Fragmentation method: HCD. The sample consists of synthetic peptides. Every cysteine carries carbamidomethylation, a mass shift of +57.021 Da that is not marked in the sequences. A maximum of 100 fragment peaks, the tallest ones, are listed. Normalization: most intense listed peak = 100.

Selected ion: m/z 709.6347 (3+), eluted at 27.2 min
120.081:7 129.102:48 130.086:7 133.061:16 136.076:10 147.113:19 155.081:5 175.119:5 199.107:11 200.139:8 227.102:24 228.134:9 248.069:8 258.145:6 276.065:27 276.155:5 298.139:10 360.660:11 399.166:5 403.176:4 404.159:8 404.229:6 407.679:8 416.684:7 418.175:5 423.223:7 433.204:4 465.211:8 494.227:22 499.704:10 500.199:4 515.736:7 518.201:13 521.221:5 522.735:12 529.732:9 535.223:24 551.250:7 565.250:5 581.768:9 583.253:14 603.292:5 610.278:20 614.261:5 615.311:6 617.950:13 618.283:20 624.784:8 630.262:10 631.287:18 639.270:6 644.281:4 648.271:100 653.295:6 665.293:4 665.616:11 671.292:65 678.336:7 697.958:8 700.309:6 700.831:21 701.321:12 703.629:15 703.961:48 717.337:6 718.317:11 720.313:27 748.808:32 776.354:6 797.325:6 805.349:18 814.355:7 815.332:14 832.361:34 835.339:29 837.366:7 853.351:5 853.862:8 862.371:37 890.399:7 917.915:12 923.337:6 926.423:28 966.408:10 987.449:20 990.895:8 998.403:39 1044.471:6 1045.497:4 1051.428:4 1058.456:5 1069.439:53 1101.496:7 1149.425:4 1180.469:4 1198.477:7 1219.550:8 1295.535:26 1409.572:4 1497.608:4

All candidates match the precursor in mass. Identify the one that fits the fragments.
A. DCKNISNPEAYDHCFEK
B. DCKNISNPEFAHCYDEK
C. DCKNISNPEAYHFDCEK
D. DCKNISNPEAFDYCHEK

Answer: A
Looking at matched b and y ions, we get 32 for A, 23 for B, 28 for C and 26 for D.

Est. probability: 99%
Matched peaks: 120.081 imm F, 129.102 y1-H2O, 130.086 y1-NH3, 136.076 imm Y, 147.113 y1, 199.107 int. PE-CO, 200.139 int. NI-CO, 227.102 int. PE, 228.134 int. NI, 248.069 a2, 258.145 y2-H2O, 276.065 b2, 276.155 y2, 298.139 int. PEA, 360.660 y5++, 403.176 int. CKN, 404.159 b3, 407.679 b7-H2O++, 416.684 b7++, 418.175 y6++, 423.223 y3, 465.211 b8++, 499.704 y7++, 518.201 b4, 521.221 b9-NH3++, 529.732 b9++, 535.223 y8++, 565.250 b10++, 583.253 y4, 603.292 a5, 614.261 b5-NH3, 617.950 y15+++, 618.283 y15+++ M+1, 631.287 b5, 639.270 y10-H2O++, 648.271 y10++, 671.292 y16+++, 700.309 b6-H2O, 703.629 precursor-H2O+++, 703.961 precursor-NH3+++, 718.317 b6, 720.313 y5, 748.808 y12++, 805.349 y13++, 814.355 b7-H2O, 815.332 b7-NH3, 832.361 b7, 835.339 y6, 853.862 y14-NH3++, 862.371 y14++, 926.423 y15++, 990.895 b16++, 998.403 y7, 1051.428 y8-H2O, 1058.456 b9, 1069.439 y8, 1180.469 y9-H2O, 1198.477 y9, 1295.535 y10, 1409.572 y11